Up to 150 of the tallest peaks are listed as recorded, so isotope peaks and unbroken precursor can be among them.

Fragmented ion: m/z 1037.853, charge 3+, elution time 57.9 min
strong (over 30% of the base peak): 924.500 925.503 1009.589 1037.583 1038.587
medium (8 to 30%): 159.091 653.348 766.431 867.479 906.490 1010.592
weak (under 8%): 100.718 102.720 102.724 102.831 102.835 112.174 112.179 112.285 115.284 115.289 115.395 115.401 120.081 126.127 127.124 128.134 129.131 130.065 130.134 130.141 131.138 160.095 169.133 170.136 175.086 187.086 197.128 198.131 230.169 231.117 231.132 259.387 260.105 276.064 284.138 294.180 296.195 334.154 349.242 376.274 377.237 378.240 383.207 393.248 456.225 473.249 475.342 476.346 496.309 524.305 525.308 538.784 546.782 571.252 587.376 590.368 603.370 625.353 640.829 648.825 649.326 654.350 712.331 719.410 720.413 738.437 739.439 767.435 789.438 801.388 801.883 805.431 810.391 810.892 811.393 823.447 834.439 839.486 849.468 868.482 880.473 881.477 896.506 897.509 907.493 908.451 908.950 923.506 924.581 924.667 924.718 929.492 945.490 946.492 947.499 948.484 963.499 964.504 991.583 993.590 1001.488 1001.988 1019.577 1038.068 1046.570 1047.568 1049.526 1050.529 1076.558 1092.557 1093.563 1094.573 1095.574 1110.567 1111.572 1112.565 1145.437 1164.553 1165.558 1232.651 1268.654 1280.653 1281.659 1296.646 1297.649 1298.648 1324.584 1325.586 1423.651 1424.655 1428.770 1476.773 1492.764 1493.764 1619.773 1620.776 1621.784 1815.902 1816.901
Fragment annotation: imm. F = 120.081, tag reporter = 126.127, tag reporter = 127.124, tag reporter = 128.134, tag reporter = 129.131, tag reporter = 130.134, tag reporter = 130.141, tag reporter = 131.138, imm. W = 159.091, imm. W 13C = 160.095, tag ion = 230.169, PVP internal = 294.180, VPV internal = 296.195, y1 = 376.274, WPV internal = 383.207, PVPV internal = 393.248, PVVC(cam) internal = 456.225, y2 = 475.342, y2 13C = 476.346, PVVC(cam)D internal = 571.252, y3 = 590.368, b3 = 603.370, y10²⁺ = 712.331, y4 = 719.410, y4 13C = 720.413, y12-H2O²⁺ = 801.388, y12-NH3²⁺ = 801.883, b5 = 805.431, y12²⁺ = 810.391, y12²⁺ 13C = 810.892, y12²⁺ 13C2 = 811.393, y5 = 834.439, y14²⁺ = 908.451, y14²⁺ 13C = 908.950, b7-H2O = 945.490, b7-H2O 13C = 946.492, y6 = 948.484, b7 = 963.499, b7 13C = 964.504, y15²⁺ = 1001.488, y15²⁺ 13C = 1001.988, b8-CH4SO = 1046.570, b8-CH4SO 13C = 1047.568, y7 = 1049.526, y7 13C = 1050.529, b8-H2O = 1092.557, b8-H2O 13C = 1093.563, b8 = 1110.567, b8 13C = 1111.572, y8 = 1164.553, y8 13C = 1165.558, b9-CH4SO = 1232.651, a9 = 1268.654, b9 = 1296.646, b9 13C = 1297.649, b9 13C2 = 1298.648, y9 = 1324.584, y9 13C = 1325.586, y10 = 1423.651, y10 13C = 1424.655, b11-CH4SO = 1428.770, b11 = 1492.764, b11 13C = 1493.764, y12 = 1619.773, y12 13C = 1620.776, y12 13C2 = 1621.784, y14 = 1815.902, y14 13C = 1816.901
First choice: (tmt)-M(ox)LLSDGTFWPVPVVC(cam)DTNDEDVK(tmt)
Conf.: very strong
Calculated monoisotopic mass: 3110.5346 Da; Intensity explained: 22%; Backbone bonds with an ion: 16 of 22; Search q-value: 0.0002; Protein match: sulfate adenylyltransferase (sat, A0A6P1ZKR7); Location: 73-95; Species: Oceanidesulfovibrio marinus; Measured neutral mass: 3110.537 Da; Stretches of unproven order: M1-L3, S4-D5, G6-T7, P10-V11, P12-V13

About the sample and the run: The material is from Oceanidesulfovibrio marinus. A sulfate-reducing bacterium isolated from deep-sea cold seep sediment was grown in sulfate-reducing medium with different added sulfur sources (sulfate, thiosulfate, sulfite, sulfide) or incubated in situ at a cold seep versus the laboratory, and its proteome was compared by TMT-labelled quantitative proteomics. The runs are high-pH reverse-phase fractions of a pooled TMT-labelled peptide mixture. Sample conditions: run type: fraction series; strain: CS1; material: cells. Proteins were proteolysed with trypsin. The peptide ions were fragmented by HCD; the mass spectrometer was Q Exactive Plus.